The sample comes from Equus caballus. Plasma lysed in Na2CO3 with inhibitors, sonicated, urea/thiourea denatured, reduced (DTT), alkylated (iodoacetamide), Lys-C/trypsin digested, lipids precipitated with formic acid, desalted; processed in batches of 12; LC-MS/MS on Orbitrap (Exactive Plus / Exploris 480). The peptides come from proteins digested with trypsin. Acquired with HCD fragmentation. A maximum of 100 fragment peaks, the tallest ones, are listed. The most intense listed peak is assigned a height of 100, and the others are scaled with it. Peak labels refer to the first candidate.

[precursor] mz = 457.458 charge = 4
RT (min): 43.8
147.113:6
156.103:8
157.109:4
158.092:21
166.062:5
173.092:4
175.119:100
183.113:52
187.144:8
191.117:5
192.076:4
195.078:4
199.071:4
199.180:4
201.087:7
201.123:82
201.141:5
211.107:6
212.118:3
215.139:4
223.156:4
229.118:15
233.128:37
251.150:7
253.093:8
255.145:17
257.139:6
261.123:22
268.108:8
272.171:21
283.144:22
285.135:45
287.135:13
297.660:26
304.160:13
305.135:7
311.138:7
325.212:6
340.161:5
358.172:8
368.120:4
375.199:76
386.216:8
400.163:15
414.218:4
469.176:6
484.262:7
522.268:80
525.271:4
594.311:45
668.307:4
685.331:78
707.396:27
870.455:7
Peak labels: y_1 175.119, b_2 285.135, y_5 594.311, y_6 707.396, y_5++ 297.660, y_1-NH3 158.092, y_2 272.171, y_2-NH3 255.145, b_3 400.163, y_3 386.216, y_7 870.455, y_8++ 484.262, a_2 257.139, y_1-H2O 157.109
Peptide: FHDSEEDPYLHANPR (almost certain)
Modifications: none | Monoisotopic mass: 1825.8020 Da | Matched intensity: 35% | Bond coverage: 9 of 14 | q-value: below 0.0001 | Protein match: Iduronate 2-sulfatase (IDS, A0A3Q2I943) | Location: 442-456